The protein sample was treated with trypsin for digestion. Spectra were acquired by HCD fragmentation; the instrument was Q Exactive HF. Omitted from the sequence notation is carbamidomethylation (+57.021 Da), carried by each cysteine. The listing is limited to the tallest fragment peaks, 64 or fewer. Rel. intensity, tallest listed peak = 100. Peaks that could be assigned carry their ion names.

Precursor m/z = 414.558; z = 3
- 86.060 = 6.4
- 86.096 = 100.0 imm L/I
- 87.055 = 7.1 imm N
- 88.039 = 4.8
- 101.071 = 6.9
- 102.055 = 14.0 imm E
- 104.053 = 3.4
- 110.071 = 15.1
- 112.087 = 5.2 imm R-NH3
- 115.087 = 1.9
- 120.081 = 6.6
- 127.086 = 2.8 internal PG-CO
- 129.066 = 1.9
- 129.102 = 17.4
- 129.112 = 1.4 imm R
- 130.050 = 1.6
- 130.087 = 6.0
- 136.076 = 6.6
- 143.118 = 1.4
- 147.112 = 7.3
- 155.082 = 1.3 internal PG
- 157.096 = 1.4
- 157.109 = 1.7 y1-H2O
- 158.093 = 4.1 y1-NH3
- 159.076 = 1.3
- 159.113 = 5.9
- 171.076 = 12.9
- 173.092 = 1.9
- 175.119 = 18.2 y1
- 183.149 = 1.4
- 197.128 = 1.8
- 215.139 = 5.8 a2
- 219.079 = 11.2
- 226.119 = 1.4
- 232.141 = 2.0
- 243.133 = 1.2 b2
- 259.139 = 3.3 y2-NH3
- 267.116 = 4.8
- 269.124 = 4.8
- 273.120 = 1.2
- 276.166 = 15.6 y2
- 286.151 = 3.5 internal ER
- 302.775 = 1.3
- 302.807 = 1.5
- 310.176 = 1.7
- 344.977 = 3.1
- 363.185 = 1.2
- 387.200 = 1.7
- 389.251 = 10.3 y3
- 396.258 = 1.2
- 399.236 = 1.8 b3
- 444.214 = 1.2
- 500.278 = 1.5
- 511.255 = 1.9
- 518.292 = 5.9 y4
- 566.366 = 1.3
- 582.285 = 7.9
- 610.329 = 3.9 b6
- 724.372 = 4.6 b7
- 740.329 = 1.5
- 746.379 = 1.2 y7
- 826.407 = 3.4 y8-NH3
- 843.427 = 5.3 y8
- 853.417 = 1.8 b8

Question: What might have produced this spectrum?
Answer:
1. LERPGGNEITR (99%)

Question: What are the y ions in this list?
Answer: y1, y2, y3, y4, y7 and y8.

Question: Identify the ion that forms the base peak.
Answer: The signal at m/z 86.096 is annotated imm L/I: the immonium ion of leucine or isoleucine.

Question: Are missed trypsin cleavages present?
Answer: No.